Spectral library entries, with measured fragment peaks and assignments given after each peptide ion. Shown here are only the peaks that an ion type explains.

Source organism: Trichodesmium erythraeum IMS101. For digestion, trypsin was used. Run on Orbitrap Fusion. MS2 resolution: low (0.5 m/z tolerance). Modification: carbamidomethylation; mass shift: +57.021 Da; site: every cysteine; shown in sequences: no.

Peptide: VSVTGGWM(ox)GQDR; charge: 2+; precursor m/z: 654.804
169.10 220 b2-H2O+
175.06 353 y1+
187.13 544 b2+
268.13 389 b3-H2O+
475.18 554 y4+
512.21 360 y9++
622.23 589 y5+
808.28 340 y6+
865.30 538 y7+
866.42 275 y7+ 13C
922.30 988 y8+
923.38 341 y8+ 13C
1023.38 999 y9+
1024.32 579 y9+ 13C
Confidence: very high

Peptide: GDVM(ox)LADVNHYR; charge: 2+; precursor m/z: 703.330
175.13 350 y1+
272.12 381 b3+
402.25 290 y6++
419.16 594 b4+
589.21 342 y4+
688.34 466 y5+
803.41 657 y6+
874.36 999 y7+
875.42 656 y7+ 13C
987.51 547 y8+
Confidence: very high

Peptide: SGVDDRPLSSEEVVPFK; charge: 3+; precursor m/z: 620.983
147.13 199 y1+
226.18 121 b3-H2O+
277.17 65 y2-NH3+
294.14 171 y2+
391.22 999 y3+
392.26 317 y3+ 13C
446.25 73 a5+
473.22 180 y4-NH3+
490.24 108 y4+
589.36 73 y5+
752.37 125 y13++
809.84 283 y14++
829.36 91 y7-H2O+
830.43 94 y7-NH3+
840.35 78 b8+
1014.42 71 b10+
Confidence: very high

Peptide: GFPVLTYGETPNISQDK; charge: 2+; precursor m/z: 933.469
302.13 531 b3+
401.27 416 b4+
477.23 564 y4+
486.24 285 a5+
760.35 262 b7-H2O+
801.34 999 y7+
902.41 545 y8+
1088.44 713 y10+
1251.45 616 y11+
1352.57 550 y12+
1465.62 314 y13+
Confidence: very high

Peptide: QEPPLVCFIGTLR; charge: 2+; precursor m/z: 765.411
175.04 134 y1+
230.10 221 a2+
240.09 120 b2-H2O+
258.04 80 b2+
338.14 170 b3-NH3+
355.13 88 b3+
446.21 105 y4+
559.29 128 y5+
588.32 367 y10++
637.29 999 y11++
706.40 214 y6+
707.31 99 y6+ 13C
807.31 75 b7-NH3+
866.39 795 y7+
867.39 421 y7+ 13C
965.47 485 y8+
966.51 347 y8+ 13C
1078.52 207 y9+
1175.60 384 y10+
1272.64 342 y11+
Confidence: very high